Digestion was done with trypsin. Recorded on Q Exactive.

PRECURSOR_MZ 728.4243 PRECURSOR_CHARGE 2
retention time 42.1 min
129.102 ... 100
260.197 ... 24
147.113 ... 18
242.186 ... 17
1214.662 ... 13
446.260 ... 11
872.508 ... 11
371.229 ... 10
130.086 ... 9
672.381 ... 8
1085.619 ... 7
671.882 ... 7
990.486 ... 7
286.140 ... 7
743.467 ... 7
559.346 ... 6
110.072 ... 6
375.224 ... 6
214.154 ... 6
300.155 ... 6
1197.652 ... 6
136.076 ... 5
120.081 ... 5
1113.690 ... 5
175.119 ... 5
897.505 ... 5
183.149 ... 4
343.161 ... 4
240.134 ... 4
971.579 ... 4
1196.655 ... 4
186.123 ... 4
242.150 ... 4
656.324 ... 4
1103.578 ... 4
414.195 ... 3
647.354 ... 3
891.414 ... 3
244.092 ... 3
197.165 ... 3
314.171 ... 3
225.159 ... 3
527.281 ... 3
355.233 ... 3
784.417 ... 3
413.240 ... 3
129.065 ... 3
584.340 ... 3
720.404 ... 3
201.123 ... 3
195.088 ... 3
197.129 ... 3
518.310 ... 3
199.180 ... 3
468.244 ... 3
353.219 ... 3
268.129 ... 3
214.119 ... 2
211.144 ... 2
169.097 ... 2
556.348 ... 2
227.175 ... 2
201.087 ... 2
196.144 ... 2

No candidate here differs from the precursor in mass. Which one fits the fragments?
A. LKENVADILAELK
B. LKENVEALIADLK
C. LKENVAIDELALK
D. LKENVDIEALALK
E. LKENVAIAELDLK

B: LKENVEALIADLK. Match counts for b and y ions: 11 for A, 17 for B, 11 for C, 11 for D and 12 for E.

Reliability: 99%
Marked peaks: 129.10 = y1-H2O, 260.20 = y2, 147.11 = y1, 242.19 = b2, 1214.66 = y11, 446.26 = y4, 872.51 = y8, 371.23 = b3, 130.09 = y1-NH3, 672.38 = y12++ M+1, 1085.62 = y10, 671.88 = y12++, 743.47 = y7, 559.35 = y5, 375.22 = y3, 300.16 = internal VEA, 1197.65 = b11 M+1, 897.51 = b8, 343.16 = internal ENV, 971.58 = y9, 1196.66 = b11, 186.12 = internal NV-CO, 414.20 = internal NVEA, 244.09 = internal EN, 314.17 = internal EAL, 225.16 = b2-NH3, 784.42 = b7, 413.24 = internal VEAL, 584.34 = b5, 199.18 = internal LI-CO, 468.24 = b4-NH3, 353.22 = b3-H2O, 214.12 = internal NV, 556.35 = a5, 227.18 = internal LI, 201.09 = internal EA